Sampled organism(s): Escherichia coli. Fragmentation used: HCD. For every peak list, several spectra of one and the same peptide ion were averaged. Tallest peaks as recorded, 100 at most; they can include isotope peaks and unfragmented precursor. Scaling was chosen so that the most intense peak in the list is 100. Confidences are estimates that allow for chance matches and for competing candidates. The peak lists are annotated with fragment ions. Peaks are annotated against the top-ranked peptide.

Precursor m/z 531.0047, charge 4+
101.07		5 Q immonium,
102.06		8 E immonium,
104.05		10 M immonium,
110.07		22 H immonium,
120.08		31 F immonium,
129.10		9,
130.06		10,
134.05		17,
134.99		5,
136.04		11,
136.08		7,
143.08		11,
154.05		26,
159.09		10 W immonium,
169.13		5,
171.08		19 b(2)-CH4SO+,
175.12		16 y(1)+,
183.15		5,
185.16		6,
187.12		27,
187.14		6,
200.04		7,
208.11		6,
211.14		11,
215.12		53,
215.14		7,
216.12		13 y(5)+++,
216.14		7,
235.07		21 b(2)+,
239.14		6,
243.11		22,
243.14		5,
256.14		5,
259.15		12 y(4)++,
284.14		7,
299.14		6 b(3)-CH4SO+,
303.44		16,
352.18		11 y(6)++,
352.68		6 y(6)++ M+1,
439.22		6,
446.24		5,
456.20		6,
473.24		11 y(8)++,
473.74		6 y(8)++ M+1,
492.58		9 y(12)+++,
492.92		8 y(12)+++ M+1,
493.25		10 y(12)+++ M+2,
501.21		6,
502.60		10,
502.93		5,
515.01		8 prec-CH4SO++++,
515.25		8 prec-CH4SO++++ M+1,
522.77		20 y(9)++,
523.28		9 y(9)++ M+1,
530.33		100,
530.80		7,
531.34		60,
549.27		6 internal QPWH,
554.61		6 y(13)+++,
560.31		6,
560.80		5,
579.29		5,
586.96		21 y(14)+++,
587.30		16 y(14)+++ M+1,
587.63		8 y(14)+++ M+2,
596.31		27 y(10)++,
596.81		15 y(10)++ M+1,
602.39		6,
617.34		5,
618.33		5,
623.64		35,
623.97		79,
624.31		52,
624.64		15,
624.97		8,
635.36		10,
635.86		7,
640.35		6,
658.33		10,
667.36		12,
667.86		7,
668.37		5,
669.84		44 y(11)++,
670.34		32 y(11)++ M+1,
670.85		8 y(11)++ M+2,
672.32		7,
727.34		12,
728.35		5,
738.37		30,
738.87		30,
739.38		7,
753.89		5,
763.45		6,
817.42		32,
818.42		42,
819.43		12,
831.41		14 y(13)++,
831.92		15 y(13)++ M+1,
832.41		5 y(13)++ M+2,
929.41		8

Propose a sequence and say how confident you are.
SM(ox)QPWHFFVIEGEGRER [99%]